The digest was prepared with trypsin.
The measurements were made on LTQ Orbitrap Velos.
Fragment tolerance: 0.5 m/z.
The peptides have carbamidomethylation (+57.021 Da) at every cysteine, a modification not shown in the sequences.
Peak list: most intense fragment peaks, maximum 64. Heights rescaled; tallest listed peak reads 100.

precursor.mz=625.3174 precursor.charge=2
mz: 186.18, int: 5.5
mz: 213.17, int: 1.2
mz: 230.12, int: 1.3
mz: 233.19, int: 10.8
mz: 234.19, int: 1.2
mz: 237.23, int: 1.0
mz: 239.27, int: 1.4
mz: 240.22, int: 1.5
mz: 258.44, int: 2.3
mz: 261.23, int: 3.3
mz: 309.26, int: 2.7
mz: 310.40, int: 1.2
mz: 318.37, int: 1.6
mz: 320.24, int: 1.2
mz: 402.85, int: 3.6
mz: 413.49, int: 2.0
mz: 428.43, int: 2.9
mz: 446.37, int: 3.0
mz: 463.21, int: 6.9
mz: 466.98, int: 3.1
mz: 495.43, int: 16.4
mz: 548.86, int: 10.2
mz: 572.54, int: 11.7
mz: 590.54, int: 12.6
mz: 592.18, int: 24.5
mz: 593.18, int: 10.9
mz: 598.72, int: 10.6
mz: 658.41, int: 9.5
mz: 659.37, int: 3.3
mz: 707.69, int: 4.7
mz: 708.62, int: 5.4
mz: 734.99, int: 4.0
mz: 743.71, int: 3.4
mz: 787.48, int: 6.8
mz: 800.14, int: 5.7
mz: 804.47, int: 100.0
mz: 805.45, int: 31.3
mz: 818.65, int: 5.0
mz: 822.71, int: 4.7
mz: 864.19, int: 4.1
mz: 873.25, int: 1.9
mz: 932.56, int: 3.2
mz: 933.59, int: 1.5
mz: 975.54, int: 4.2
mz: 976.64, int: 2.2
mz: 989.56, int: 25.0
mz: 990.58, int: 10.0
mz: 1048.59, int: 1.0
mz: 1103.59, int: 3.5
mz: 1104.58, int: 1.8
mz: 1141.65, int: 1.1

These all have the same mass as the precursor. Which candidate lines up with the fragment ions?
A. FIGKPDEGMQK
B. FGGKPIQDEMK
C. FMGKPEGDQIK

FIGKPDEGMQK, listed as A.

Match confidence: almost certain, 99%
Assignments:
233.19 → a2
261.23 → b2
402.85 → y7²⁺
428.43 → b4-H2O
446.37 → b4
463.21 → y4
466.98 → y8²⁺
495.43 → y9²⁺
592.18 → y5
593.18 → y5 13C
658.41 → b6
659.37 → b6 13C
787.48 → b7
804.47 → y7
805.45 → y7 13C
932.56 → y8
933.59 → y8 13C
975.54 → b9
976.64 → b9 13C
989.56 → y9
990.58 → y9 13C
1103.59 → b10
1104.58 → b10 13C